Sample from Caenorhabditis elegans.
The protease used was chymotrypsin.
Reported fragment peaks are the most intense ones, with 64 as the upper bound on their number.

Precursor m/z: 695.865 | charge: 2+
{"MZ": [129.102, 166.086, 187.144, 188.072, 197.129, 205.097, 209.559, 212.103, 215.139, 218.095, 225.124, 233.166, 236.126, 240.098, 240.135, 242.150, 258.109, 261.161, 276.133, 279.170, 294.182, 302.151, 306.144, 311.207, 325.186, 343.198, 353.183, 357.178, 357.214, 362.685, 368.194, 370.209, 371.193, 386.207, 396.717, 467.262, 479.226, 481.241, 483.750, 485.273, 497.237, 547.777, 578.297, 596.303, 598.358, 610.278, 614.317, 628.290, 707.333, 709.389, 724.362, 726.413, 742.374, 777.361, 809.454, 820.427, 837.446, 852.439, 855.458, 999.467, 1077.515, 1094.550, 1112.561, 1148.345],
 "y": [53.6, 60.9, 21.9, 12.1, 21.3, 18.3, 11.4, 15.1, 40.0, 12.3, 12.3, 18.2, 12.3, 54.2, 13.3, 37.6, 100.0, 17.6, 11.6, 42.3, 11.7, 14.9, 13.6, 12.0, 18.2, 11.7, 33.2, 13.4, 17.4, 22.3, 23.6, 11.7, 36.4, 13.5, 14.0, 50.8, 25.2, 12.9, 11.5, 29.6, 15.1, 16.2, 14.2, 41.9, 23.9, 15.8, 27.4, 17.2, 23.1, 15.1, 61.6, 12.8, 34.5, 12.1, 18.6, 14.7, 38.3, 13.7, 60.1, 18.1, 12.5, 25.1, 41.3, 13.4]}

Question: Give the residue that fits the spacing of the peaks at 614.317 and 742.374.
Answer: The two peaks differ by 128.057; this matches glutamine (Q), residue mass 128.059.

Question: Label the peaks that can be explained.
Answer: 166.086 (y1); 279.170 (y2); 258.109 (b2); 386.207 (b3); 485.273 (b4); 614.317 (b5); 742.374 (b6); 855.458 (b7); 1112.561 (b9); 261.161 (y2-H2O); 240.098 (b2-H2O); 368.194 (b3-H2O); 467.262 (b4-H2O); 596.303 (b5-H2O); 724.362 (b6-H2O); 362.685 (b6-H2O++); 837.446 (b7-H2O); 483.750 (b8-NH3++); 1094.550 (b9-H2O); 547.777 (b9-H2O++); 242.150 (QL internal); 353.183 (EQL-H2O internal); 357.178 (VEQ internal); 357.214 (KVE internal); 370.209 (QLQ internal); 371.193 (EQL internal)

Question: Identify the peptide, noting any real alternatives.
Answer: EQKVEQLQEIF, probability 99%

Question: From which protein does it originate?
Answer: Vitellogenin-5 (vit-5, P06125), residues 327 to 337.